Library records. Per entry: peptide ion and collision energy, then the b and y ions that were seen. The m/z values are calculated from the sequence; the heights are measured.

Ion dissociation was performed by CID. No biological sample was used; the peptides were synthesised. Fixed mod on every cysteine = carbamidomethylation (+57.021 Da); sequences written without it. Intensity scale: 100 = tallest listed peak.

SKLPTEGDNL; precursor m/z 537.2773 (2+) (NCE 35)
216.134 : 49 "b2"
246.145 : 7 "y2"
264.163 : 1 "b5++"
328.684 : 1 "b6++"
329.218 : 33 "b3"
357.195 : 1 "b7++"
361.172 : 2 "y3"
414.709 : 1 "b8++"
418.193 : 12 "y4"
426.271 : 6 "b4"
471.730 : 17 "b9++"
493.761 : 1 "y9++"
527.319 : 12 "b5"
547.236 : 10 "y5"
648.284 : 8 "y6"
656.361 : 28 "b6"
713.383 : 4 "b7"
745.336 : 77 "y7"
828.410 : 17 "b8"
858.420 : 100 "y8"
942.453 : 14 "b9"
986.515 : 1 "y9"

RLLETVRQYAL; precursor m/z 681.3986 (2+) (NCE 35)
203.139 : 2 "y2"
270.192 : 3 "b2"
307.187 : 1 "b5++"
366.202 : 4 "y3"
375.219 : 1 "y6++"
383.277 : 10 "b3"
434.772 : 26 "b7++"
490.264 : 18 "y8++"
494.261 : 4 "y4"
498.801 : 16 "b8++"
512.319 : 51 "b4"
546.806 : 2 "y9++"
580.333 : 25 "b9++"
603.348 : 5 "y10++"
613.367 : 15 "b5"
615.851 : 100 "b10++"
650.362 : 23 "y5"
712.435 : 23 "b6"
749.430 : 9 "y6"
850.478 : 59 "y7"
868.536 : 13 "b7"
979.521 : 53 "y8"
996.595 : 1 "b8"
1092.605 : 22 "y9"
1159.658 : 3 "b9"
1205.689 : 30 "y10"
1230.695 : 1 "b10"

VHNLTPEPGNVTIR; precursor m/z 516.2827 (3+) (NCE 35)
175.119 : 1 "y1"
237.135 : 1 "b2"
283.158 : 2 "b5++"
288.203 : 1 "y2"
330.195 : 1 "y6++"
331.685 : 2 "b6++"
351.178 : 1 "b3"
378.722 : 100 "y7++"
389.251 : 9 "y3"
396.206 : 31 "b7++"
443.243 : 1 "y8++"
464.262 : 2 "b4"
473.243 : 4 "b9++"
488.319 : 5 "y4"
491.769 : 32 "y9++"
530.265 : 4 "b10++"
542.293 : 2 "y10++"
565.309 : 25 "b5"
579.799 : 12 "b11++"
602.362 : 2 "y5"
655.857 : 1 "y12++"
659.383 : 3 "y6"
662.362 : 1 "b6"
686.865 : 1 "b13++"
756.436 : 32 "y7"
791.405 : 40 "b7"
885.479 : 1 "y8"
945.479 : 1 "b9"
982.532 : 1 "y9"

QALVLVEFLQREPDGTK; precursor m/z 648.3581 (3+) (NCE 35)
200.103 : 1 "b2"
248.160 : 1 "y2"
259.134 : 1 "y5++"
305.182 : 8 "y3"
313.187 : 2 "b3"
401.706 : 1 "y7++"
412.255 : 1 "b4"
420.209 : 1 "y4"
465.736 : 3 "y8++"
517.262 : 6 "y5"
522.278 : 3 "y9++"
525.340 : 1 "b5"
595.812 : 11 "y10++"
624.408 : 3 "b6"
646.304 : 1 "y6"
649.385 : 1 "b11++"
660.333 : 28 "y11++"
709.867 : 46 "y12++"
713.906 : 2 "b12++"
753.451 : 1 "b7"
762.433 : 1 "b13++"
766.409 : 100 "y13++"
802.405 : 2 "y7"
815.944 : 25 "y14++"
819.946 : 1 "b14++"
848.457 : 1 "b15++"
898.981 : 2 "b16++"
900.519 : 1 "b8"
908.004 : 2 "y16++"
930.464 : 1 "y8"
1013.603 : 1 "b9"
1043.548 : 1 "y9"
1141.662 : 1 "b10"
1190.616 : 1 "y10"
1297.763 : 1 "b11"
1426.805 : 1 "b12"

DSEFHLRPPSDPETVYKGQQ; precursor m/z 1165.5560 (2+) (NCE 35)
332.109 : 1 "b3"
332.156 : 1 "y3"
460.251 : 3 "y4"
479.177 : 1 "b4"
583.783 : 1 "b10++"
616.236 : 2 "b5"
623.315 : 8 "y5"
626.296 : 1 "y11++"
641.297 : 1 "b11++"
689.823 : 1 "b12++"
722.383 : 1 "y6"
723.349 : 1 "y13++"
729.320 : 5 "b6"
754.344 : 1 "b13++"
801.400 : 1 "y14++"
804.868 : 1 "b14++"
823.431 : 4 "y7"
854.402 : 3 "b15++"
885.421 : 23 "b7"
926.471 : 5 "y16++"
935.934 : 6 "b16++"
952.473 : 1 "y8"
982.474 : 1 "b8"
999.981 : 15 "b17++"
1000.005 : 15 "y17++"
1028.492 : 3 "b18++"
1049.526 : 100 "y9"
1064.526 : 2 "y18++"
1079.527 : 1 "b9"
1092.521 : 12 "b19++"
1108.043 : 25 "y19++"
1166.559 : 3 "b10"

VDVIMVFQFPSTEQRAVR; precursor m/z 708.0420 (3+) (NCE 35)
215.103 : 2 "b2"
251.166 : 1 "y4++"
274.187 : 1 "y2"
314.171 : 10 "b3"
315.196 : 1 "y5++"
345.224 : 1 "y3"
379.717 : 1 "y6++"
427.255 : 7 "b4"
430.241 : 1 "y7++"
501.326 : 1 "y4"
522.283 : 15 "y9++"
558.296 : 12 "b5"
595.817 : 16 "y10++"
629.384 : 2 "y5"
657.364 : 15 "b6"
659.847 : 26 "y11++"
733.381 : 71 "y12++"
758.427 : 1 "y6"
782.915 : 50 "y13++"
804.432 : 6 "b7"
848.435 : 100 "y14++"
859.474 : 2 "y7"
889.451 : 2 "b15++"
904.977 : 47 "y15++"
924.969 : 2 "b16++"
932.491 : 19 "b8"
974.503 : 1 "b17++"
1012.025 : 7 "y17++"
1079.559 : 3 "b9"
1176.612 : 1 "b10"
1190.628 : 1 "y10"
1263.644 : 1 "b11"
1318.686 : 1 "y11"
1493.734 : 1 "b13"
1621.793 : 1 "b14"

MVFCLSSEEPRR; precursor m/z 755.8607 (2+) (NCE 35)
231.116 : 7 "b2"
331.220 : 3 "y2"
378.185 : 10 "b3"
387.199 : 3 "y6++"
428.273 : 100 "y3"
430.715 : 3 "y7++"
487.257 : 7 "y8++"
538.215 : 11 "b4"
557.315 : 48 "y4"
567.272 : 15 "y9++"
640.806 : 57 "y10++"
651.299 : 16 "b5"
686.358 : 12 "y5"
690.340 : 12 "y11++"
738.331 : 39 "b6"
773.390 : 8 "y6"
825.363 : 9 "b7"
860.422 : 27 "y7"
954.406 : 10 "b8"
973.506 : 11 "y8"
1083.448 : 26 "b9"
1133.537 : 6 "y9"
1180.501 : 1 "b10"
1280.605 : 7 "y10"
1336.602 : 38 "b11"
1379.674 : 1 "y11"

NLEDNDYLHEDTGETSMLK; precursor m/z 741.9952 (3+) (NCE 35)
228.134 : 3 "b2"
260.197 : 1 "y2"
290.162 : 1 "y5++"
357.177 : 3 "b3"
383.194 : 1 "y7++"
391.237 : 1 "y3"
433.718 : 1 "y8++"
472.204 : 2 "b4"
478.269 : 1 "y4"
491.232 : 1 "y9++"
557.744 : 2 "b9++"
579.317 : 2 "y5"
586.247 : 1 "b5"
622.265 : 2 "b10++"
624.282 : 4 "y11++"
679.778 : 3 "b11++"
680.824 : 3 "y12++"
701.274 : 2 "b6"
708.360 : 3 "y6"
730.302 : 12 "b12++"
758.813 : 1 "b13++"
762.356 : 3 "y13++"
765.381 : 3 "y7"
819.869 : 2 "y14++"
823.334 : 1 "b14++"
864.337 : 1 "b7"
866.429 : 2 "y8"
873.858 : 1 "b15++"
876.891 : 8 "y15++"
917.374 : 1 "b16++"
934.404 : 31 "y16++"
977.421 : 1 "b8"
981.456 : 2 "y9"
982.894 : 1 "b17++"
998.926 : 100 "y17++"
1039.436 : 2 "b18++"
1055.468 : 3 "y18++"
1110.498 : 1 "y10"
1114.480 : 1 "b9"
1247.557 : 1 "y11"
1360.641 : 1 "y12"
1523.705 : 1 "y13"